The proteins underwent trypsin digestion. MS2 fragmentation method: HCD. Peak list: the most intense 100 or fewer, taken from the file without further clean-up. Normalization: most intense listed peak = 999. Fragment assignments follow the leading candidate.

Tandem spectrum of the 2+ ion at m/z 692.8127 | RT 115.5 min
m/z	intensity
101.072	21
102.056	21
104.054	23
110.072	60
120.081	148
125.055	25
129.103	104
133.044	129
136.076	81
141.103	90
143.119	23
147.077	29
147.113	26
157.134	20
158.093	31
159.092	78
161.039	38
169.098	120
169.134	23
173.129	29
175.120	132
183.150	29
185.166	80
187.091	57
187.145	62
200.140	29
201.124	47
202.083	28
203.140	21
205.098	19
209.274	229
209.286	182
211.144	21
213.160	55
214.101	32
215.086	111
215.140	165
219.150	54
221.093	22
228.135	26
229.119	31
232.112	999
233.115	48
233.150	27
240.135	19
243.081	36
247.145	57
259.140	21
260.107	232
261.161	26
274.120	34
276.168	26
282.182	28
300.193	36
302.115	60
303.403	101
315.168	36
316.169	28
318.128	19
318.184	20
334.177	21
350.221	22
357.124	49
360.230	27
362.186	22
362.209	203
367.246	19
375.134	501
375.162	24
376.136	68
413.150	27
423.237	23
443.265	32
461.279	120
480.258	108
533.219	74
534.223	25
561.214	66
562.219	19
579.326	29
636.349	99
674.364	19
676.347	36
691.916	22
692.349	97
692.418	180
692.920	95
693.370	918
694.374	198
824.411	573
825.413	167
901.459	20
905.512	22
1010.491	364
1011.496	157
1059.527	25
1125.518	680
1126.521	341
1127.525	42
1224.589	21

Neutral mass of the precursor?
It is 1383.611 Da, since (m/z − 1.00728) × 2 gives that value.

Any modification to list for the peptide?
Yes. What should be reported: carbamidomethylation on C1.

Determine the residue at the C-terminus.
It is arginine (R).

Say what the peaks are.
175.120,y1
276.168,y2
423.237,y3
480.258,y4
579.326,y5
636.349,y6
824.411,y8
1010.491,y9
1125.518,y10
1224.589,y11
260.107,b2
375.134,b3
561.214,b4
158.093,y1-NH3
259.140,y2-NH3
676.347,y7-NH3
357.124,b3-H2O
133.044,a1
232.112,a2
533.219,a4
205.098,internal GF
274.120,internal DW-CO
302.115,internal DW
318.128,internal WM
104.054,M immonium
120.081,F immonium
159.092,W immonium
233.115,a2 isotope
376.136,b3 isotope
534.223,a4 isotope
562.219,b4 isotope
825.413,y8 isotope
1011.496,y9 isotope
1126.521,y10 isotope
1127.525,y10 2nd isotope

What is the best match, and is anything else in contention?
1. C[+57.0215]VDWMGGVGFTR (confidence 0.99)

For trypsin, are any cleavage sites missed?
No site was missed.

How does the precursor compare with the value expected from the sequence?
m/z (calc) = 692.8105; error = +3.2 ppm.

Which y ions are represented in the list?
y1, y2, y3, y4, y5, y6, y8, y9, y10 and y11.